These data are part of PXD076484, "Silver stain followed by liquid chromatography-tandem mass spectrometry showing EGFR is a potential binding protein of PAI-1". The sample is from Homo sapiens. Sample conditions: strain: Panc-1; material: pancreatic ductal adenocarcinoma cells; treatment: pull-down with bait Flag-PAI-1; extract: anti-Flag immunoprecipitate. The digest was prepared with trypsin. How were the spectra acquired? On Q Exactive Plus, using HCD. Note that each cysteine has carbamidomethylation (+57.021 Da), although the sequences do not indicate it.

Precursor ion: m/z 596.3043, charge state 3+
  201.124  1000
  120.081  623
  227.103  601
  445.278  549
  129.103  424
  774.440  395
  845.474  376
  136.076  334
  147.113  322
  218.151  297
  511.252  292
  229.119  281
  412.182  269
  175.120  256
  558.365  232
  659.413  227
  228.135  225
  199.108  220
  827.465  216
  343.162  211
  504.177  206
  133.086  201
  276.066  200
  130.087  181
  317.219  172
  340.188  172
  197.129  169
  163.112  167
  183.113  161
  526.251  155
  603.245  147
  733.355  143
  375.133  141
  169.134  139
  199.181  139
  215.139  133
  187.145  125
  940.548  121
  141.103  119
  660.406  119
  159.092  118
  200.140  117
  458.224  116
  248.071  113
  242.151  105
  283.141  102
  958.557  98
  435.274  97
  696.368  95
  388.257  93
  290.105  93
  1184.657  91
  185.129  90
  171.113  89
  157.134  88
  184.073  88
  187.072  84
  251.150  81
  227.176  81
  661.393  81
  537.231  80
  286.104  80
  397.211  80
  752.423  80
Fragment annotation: 147.113 [y1 +K], 218.151 [y2 +A], 317.219 [y3 +V], 388.257 [y4 +A], 445.278 [y5 +G], 558.365 [y6 +L], 659.413 [y7 +T], 774.440 [y8 +D], 845.474 [y9 +A], 958.557 [y10 +I], 1184.657 [y12 +PE], 229.119 [b2 +DL], 504.177 [b4 +N(deam)C], 603.245 [b5 +V], 129.103 [y1-H2O], 130.087 [y1-NH3], 200.140 [y2-H2O], 827.465 [y9-H2O], 940.548 [y10-H2O], 201.124 [a2], 228.135 [int GAV], 242.151 [int LGA], 340.188 [int PEI], 375.133 [int N(deam)CV], 526.251 [int PEIAD]
Likeliest peptide: DLN(deam)CVPEIADTLGAVAK
Confidence: 0.98
Calculated monoisotopic mass: 1785.8819 Da
Mass error: +5.1 ppm
Intensity explained: 50%
Cleavages seen: 13 of 16
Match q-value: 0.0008
Source protein: Protein arginine N-methyltransferase 5 (PRMT5, O14744)
Precursor neutral mass: 1785.891 Da